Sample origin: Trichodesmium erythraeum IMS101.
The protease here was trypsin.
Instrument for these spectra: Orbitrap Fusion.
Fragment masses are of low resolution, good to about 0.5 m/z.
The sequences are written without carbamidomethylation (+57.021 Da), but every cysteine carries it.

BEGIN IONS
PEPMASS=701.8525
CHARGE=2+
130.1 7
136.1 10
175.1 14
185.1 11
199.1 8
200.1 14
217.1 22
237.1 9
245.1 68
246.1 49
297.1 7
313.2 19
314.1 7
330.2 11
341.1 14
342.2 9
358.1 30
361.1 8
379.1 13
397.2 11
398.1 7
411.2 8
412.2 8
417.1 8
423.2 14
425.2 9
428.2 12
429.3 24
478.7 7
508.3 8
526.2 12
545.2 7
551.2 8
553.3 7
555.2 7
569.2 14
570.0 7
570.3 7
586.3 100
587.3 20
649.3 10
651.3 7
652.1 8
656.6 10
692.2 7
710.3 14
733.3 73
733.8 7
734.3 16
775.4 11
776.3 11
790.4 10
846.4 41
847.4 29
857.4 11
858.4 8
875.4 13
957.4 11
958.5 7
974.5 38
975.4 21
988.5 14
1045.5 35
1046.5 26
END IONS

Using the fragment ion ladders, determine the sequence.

The precursor sits at m/z 701.8525 with charge 2+, so the neutral mass is 1401.690 Da.

y series read C-terminus first; origin at water plus a proton (19.018):
y1 175.1: +156.1 = R
y2 246.1: +71.0 = A
y3 361.1: +115.0 = D
y5 586.3: +225.2 = a gap that fits K/Q + P (order open)
y6 733.3: +147.0 = F
y7 846.4: +113.1 = L/I
y8 974.5: +128.1 = K/Q
y9 1045.5: +71.0 = A
MH+ minus the last y ion: 357.2 = a gap, not read here

b series, read from the N-terminus, starting from a proton (1.007):
b2 245.1: +244.1 = a gap that fits D + E, or F + P, or L/I + M, or M(+15.99) + P (order open)
b3 358.1: +113.0 = L/I
b4 429.3: +71.2 = A

The steps fix <gap 244.1>LA(K/Q)LF<gap 225.2>DAR, where a mass stands for residues that they leave open. L = Leu or Ile.

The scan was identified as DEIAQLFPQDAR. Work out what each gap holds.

- DE: calculated 244.070, observed 244.1
- PQ: calculated 225.111, observed 225.2
The whole peptide comes to 1401.689 Da, against 1401.690 measured.

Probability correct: 99%
Marked peaks: 175.1 y1, 217.1 a2, 245.1 b2, 246.1 y2, 330.2 a3, 358.1 b3, 361.1 y3, 411.2 b4-H2O, 412.2 b4-NH3, 429.3 b4, 478.7 y8-H2O 2+, 569.2 y5-NH3, 586.3 y5, 587.3 y5 isotope, 733.3 y6, 846.4 y7, 847.4 y7 isotope, 957.4 y8-NH3, 958.5 y8-NH3 isotope, 974.5 y8, 975.4 y8 isotope, 1045.5 y9, 1046.5 y9 isotope